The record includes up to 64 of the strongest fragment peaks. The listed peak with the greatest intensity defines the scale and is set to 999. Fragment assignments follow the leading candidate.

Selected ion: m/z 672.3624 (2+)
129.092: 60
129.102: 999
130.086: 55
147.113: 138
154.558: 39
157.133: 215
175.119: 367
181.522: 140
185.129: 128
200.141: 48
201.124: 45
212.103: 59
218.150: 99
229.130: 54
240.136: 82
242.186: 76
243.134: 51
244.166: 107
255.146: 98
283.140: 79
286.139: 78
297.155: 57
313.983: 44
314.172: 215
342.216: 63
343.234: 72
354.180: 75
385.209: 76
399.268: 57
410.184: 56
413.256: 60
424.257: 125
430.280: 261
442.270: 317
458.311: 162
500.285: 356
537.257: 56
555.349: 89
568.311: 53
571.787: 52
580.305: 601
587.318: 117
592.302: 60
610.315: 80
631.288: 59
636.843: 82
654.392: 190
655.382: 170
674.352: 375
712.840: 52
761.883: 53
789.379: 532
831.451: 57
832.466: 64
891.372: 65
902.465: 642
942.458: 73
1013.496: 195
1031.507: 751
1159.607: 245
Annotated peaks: 147.11 is y1 +K; 218.15 is y2 +A; 500.29 is y5 +PNA; 587.32 is y6 +S; 674.35 is y7 +S; 789.38 is y8 +D; 902.47 is y9 +L; 1031.51 is y10 +E; 1159.61 is y11 +K; 580.31 is y11^2+; 636.84 is y12^2+ +L; 185.13 is b2 +AL; 442.27 is b4 +KE; 555.35 is b5 +L; 129.10 is y1-18; 130.09 is y1-17; 200.14 is y2-18; 201.12 is y2-17; 1013.50 is y10-18; 571.79 is y11-17^2+; 424.26 is b4-18; 157.13 is a2; 212.10 is int PN; 242.19 is int LK; 243.13 is int EL; 283.14 is int PNA; 354.18 is int PNAA
Best hit: ALKELDSSPNAAK
How sure: very strong, 99%
Elemental formula: C57H98N16O21
Precursor mass error: +0.7 ppm
Cleavages seen: 10 of 12
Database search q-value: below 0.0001
Source protein: ATPase, AAA family protein (TGME49_234420, A0A125YNK2)
Organism: Toxoplasma gondii
Neutral mass: 1342.710 Da

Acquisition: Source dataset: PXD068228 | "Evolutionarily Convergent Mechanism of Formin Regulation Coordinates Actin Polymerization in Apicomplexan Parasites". Taxon: Toxoplasma gondii ME49. Protease used: trypsin. The instrument used was Orbitrap Eclipse.